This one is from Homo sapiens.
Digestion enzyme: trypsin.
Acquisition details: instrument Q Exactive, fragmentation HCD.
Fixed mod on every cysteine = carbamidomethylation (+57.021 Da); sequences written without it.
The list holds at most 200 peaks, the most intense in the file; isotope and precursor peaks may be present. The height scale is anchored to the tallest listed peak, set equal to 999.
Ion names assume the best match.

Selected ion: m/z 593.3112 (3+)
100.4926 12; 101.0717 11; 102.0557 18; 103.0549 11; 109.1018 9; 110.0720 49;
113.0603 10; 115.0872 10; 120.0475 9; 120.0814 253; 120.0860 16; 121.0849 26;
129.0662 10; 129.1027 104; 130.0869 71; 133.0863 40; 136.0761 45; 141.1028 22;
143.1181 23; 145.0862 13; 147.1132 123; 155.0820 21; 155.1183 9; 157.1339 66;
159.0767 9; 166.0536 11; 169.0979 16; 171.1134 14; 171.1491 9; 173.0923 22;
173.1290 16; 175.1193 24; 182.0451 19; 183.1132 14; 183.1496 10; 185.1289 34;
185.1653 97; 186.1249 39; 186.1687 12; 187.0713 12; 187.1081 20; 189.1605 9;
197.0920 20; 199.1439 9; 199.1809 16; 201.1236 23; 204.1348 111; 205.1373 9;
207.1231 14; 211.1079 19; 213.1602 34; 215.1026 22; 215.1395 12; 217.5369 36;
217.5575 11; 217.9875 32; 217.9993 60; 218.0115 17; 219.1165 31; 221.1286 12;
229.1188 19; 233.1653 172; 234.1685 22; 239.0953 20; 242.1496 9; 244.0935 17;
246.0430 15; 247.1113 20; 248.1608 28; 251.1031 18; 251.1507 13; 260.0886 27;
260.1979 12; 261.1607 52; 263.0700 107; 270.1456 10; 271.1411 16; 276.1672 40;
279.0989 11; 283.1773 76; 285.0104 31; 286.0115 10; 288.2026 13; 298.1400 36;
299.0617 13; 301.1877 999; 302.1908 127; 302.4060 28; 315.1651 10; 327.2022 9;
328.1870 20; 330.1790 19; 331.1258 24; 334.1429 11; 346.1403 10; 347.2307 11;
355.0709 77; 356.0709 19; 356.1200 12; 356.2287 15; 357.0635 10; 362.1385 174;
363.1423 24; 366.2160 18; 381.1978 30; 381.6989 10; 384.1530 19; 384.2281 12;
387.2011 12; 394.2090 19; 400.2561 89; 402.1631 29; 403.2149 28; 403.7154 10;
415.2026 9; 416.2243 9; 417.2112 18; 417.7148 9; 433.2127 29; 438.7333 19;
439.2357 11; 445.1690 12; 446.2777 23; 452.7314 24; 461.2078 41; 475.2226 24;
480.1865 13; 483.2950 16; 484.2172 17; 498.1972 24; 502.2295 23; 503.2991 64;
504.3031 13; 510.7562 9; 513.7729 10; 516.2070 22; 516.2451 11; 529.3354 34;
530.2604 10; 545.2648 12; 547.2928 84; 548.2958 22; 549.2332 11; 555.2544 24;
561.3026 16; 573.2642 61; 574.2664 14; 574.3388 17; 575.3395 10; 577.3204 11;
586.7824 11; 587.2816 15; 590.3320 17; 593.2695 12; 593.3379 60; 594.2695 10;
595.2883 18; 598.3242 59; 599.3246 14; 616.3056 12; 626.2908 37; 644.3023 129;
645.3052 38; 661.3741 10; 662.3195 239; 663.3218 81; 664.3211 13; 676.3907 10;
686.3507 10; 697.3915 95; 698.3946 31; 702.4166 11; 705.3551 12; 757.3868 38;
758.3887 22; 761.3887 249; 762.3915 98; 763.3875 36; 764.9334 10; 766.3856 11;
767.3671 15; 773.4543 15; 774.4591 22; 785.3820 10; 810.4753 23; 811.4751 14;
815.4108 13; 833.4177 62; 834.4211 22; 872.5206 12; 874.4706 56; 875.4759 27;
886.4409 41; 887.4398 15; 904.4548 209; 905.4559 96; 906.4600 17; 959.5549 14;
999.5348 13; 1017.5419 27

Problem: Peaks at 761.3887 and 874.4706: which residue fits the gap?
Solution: With a residue mass of 113.0841, leucine or isoleucine (L/I) matches the gap of 113.0819.

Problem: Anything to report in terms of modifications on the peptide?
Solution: Yes. Modification entry: a diglycine remnant of ubiquitin on K3 and oxidation on M12.

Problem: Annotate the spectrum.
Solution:
m/z 120.0814: immonium F
m/z 121.0849: immonium F 13C
m/z 129.1027: y1-H2O
m/z 130.0869: y1-NH3
m/z 147.1132: y1
m/z 155.0820: int(PG)
m/z 157.1339: int(AI-CO)
m/z 159.0767: int(DA-CO)
m/z 185.1289: int(AI)
m/z 185.1653: int(IV-CO)
m/z 186.1249: y2-H2O
m/z 186.1687: int(IV-CO) 13C
m/z 187.0713: int(DA)
m/z 187.1081: y2-NH3
m/z 204.1348: y2
m/z 205.1373: y2 13C
m/z 213.1602: int(IV)
m/z 215.1026: int(VD)
m/z 219.1165: int(M[+15.9949]V-CO)
m/z 233.1653: a2
m/z 234.1685: a2 13C
m/z 244.0935: int(GDA)
m/z 247.1113: int(M[+15.9949]V)
m/z 260.0886: int(SGD)
m/z 261.1607: b2
m/z 263.0700: int(DM[+15.9949])
m/z 283.1773: y3-H2O
m/z 301.1877: y3
m/z 302.1908: y3 13C
m/z 328.1870: int(IVD)
m/z 330.1790: int(K[+114.0429]S)
m/z 331.1258: int(SGDA)
m/z 356.2287: int(LK[+114.0429])
m/z 362.1385: int(VDM[+15.9949])
m/z 363.1423: int(VDM[+15.9949]) 13C
m/z 381.1978: y7(2+)
m/z 381.6989: y7(2+) 13C
m/z 387.2011: int(K[+114.0429]SG)
m/z 400.2561: y4
m/z 417.2112: b7(2+)
m/z 417.7148: b7(2+) 13C
m/z 452.7314: b8(2+)
m/z 461.2078: int(VDM[+15.9949]V)
m/z 475.2226: int(IVDM[+15.9949])
m/z 483.2950: y5-CH4SO
m/z 502.2295: int(K[+114.0429]SGD)
m/z 503.2991: b3
m/z 504.3031: b3 13C
m/z 530.2604: y5-NH3
m/z 547.2928: y5
m/z 548.2958: y5 13C
m/z 590.3320: b4
m/z 598.3242: y6-CH4SO
m/z 599.3246: y6-CH4SO 13C
m/z 662.3195: y6
m/z 663.3218: y6 13C
m/z 664.3211: y6 13C2
m/z 697.3915: y7-CH4SO
m/z 698.3946: y7-CH4SO 13C
m/z 761.3887: y7
m/z 762.3915: y7 13C
m/z 810.4753: y8-CH4SO
m/z 811.4751: y8-CH4SO 13C
m/z 815.4108: b7-H2O
m/z 833.4177: b7
m/z 834.4211: b7 13C
m/z 874.4706: y8
m/z 875.4759: y8 13C
m/z 886.4409: b8-H2O
m/z 887.4398: b8-H2O 13C
m/z 904.4548: b8
m/z 905.4559: b8 13C
m/z 906.4600: b8 13C2
m/z 999.5348: b9-H2O
m/z 1017.5419: b9

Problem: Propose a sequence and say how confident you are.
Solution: FLK[+114.0429]SGDAAIVDM[+15.9949]VPGK, probability 99%

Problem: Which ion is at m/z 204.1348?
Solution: m/z 204.1348 is labelled y2, which refers to the last 2 residues (GK), charge 1+.

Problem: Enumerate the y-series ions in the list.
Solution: y1, y2, y3, y4, y5, y6, y7 and y8.

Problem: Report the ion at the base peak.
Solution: What appears at m/z 301.1877 is y3, namely the last 3 residues (PGK), charge 1+.